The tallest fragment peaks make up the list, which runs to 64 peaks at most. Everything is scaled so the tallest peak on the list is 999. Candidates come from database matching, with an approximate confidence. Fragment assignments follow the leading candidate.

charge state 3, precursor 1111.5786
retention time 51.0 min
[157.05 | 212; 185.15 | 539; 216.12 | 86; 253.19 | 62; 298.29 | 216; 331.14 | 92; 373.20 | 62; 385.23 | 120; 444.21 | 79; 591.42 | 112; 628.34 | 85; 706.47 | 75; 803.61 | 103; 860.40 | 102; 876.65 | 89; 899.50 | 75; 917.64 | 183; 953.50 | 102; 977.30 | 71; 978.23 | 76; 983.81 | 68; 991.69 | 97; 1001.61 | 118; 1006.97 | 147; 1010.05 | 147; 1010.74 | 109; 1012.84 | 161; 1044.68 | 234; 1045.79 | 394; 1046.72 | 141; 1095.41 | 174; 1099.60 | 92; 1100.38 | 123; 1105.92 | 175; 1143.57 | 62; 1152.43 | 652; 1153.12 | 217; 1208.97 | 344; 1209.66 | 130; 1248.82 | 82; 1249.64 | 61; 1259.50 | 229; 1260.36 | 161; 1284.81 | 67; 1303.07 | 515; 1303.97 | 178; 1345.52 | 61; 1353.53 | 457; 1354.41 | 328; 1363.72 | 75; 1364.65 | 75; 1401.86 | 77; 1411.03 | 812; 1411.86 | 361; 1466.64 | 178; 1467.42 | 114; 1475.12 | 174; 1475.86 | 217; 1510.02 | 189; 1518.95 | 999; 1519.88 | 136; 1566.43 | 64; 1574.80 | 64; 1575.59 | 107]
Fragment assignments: 157.05: a2, 185.15: b2, 298.29: b3, 373.20: y3, 385.23: b4, 444.21: y4, 591.42: y5, 628.34: b6, 706.47: y6, 803.61: y15^2, 860.40: y16^2, 876.65: y8, 899.50: b9-18, 917.64: y17^2 or b9, 953.50: y18^2, 983.81: y28^3, 991.69: y9, 1010.05: y19^2, 1012.84: y29^3, 1045.79: y20^2, 1095.41: y21^2, 1105.92: prec-18^3, 1152.43: y22^2, 1208.97: y23^2, 1248.82: y12, 1249.64: y12+i, 1259.50: y24^2, 1303.07: y25^2, 1353.53: y26^2, 1363.72: y13, 1364.65: y13+i, 1401.86: y27-18^2, 1411.03: y27^2, 1475.12: y28^2, 1574.80: y30^2
Suggested sequence: ALLSQDTSTINVANADINKDGSIDAVDFALLK - 0.99
Molecular formula: C144H238N38O52
Error: -0.2 ppm
Share of listed intensity explained: 59%
Backbone bonds with an ion: 23 of 31
Protein: Glucanase (Ccel_0732, B8I7V4)

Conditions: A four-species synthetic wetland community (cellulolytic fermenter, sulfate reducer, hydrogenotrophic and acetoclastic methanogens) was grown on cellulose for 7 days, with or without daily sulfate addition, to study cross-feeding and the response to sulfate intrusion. Sample details: organism: Ruminiclostridium cellulolyticum + Desulfovibrio vulgaris + Methanospirillum hungatei + Methanosaeta concilii; strain: H10 + Hildenborough + JF-1 + GP6; material: cells (quad-culture cell pellet); medium: modified VM medium with 10 g/L cellulose. Proteins were subjected to digestion with trypsin. Instrument used: LTQ Orbitrap Elite. Fragmentation used: HCD. Low-resolution MS/MS; allow 0.5 m/z on fragment masses.